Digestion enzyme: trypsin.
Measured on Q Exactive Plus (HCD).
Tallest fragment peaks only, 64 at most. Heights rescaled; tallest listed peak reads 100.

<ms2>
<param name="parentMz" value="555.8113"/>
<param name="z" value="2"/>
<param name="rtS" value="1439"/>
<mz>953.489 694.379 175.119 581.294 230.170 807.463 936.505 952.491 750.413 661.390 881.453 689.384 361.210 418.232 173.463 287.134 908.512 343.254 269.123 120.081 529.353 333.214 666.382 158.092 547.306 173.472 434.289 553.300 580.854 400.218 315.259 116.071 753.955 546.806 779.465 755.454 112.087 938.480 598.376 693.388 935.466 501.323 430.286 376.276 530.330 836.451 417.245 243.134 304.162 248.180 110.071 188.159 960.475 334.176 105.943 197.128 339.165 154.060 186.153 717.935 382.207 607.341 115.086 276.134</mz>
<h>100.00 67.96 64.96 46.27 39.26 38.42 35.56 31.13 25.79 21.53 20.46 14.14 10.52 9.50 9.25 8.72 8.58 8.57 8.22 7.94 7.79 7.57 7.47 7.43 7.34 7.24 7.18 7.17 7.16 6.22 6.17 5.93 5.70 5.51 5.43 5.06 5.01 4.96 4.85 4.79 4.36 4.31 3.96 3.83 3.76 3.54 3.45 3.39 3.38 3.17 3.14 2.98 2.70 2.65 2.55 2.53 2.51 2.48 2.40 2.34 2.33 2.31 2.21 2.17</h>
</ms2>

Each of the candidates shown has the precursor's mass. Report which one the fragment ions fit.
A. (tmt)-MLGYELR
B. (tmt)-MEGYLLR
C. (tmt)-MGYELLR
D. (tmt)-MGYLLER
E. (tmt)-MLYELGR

D fits best. How many b and y ions match? 6 for A, 4 for B, 8 for C, 12 for D and 4 for E.

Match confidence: 99%
Marked peaks: 694.379 b4 | 175.119 y1 | 581.294 b3 | 230.170 tag ion | 807.463 b5 | 936.505 b6 | 750.413 y6 | 361.210 b1 | 418.232 b2 | 287.134 y2-NH3 | 908.512 a6 | 333.214 a1 | 666.382 a4 | 158.092 y1-NH3 | 547.306 p-H2O++ iso1 | 553.300 a3 | 400.218 b2-H2O | 546.806 p-H2O++ | 779.465 a5 | 112.087 imm R-NH3 | 693.388 y5 | 530.330 y4 | 417.245 y3 | 243.134 int(LE) | 304.162 y2 | 334.176 int(GYL)